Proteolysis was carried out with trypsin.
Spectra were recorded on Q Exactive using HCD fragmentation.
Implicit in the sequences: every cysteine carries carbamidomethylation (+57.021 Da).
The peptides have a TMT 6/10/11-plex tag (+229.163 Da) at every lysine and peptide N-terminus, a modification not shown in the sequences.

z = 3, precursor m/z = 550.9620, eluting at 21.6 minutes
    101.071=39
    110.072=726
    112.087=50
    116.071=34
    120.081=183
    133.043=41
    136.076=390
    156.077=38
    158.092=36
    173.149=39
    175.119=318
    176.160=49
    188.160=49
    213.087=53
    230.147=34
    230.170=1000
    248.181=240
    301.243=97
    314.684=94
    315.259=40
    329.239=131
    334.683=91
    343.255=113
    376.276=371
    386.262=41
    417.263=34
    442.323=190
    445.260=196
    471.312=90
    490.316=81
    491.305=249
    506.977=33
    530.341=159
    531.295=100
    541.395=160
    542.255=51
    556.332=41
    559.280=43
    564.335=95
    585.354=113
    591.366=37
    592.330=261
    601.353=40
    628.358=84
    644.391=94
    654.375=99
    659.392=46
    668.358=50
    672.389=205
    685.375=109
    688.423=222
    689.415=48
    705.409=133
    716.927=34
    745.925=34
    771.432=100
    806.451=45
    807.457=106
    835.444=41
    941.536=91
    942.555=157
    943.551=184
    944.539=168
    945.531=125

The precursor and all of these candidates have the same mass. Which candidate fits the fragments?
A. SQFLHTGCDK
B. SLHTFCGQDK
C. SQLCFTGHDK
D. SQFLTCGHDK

Best fit: D

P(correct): 0.99
Peak identities:
376.28  y1+ +K
491.31  y2+ +D
628.36  y3+ +H
314.68  y3++
685.38  y4+ +G
445.26  b2+ +SQ
592.33  b3+ +F
705.41  b4+ +L
806.45  b5+ +T
668.36  y4-NH3+
334.68  y4-NH3++
417.26  a2+
564.34  a3+
101.07  imm Q
110.07  imm H
120.08  imm F
133.04  imm C(cam)
230.17  whole tag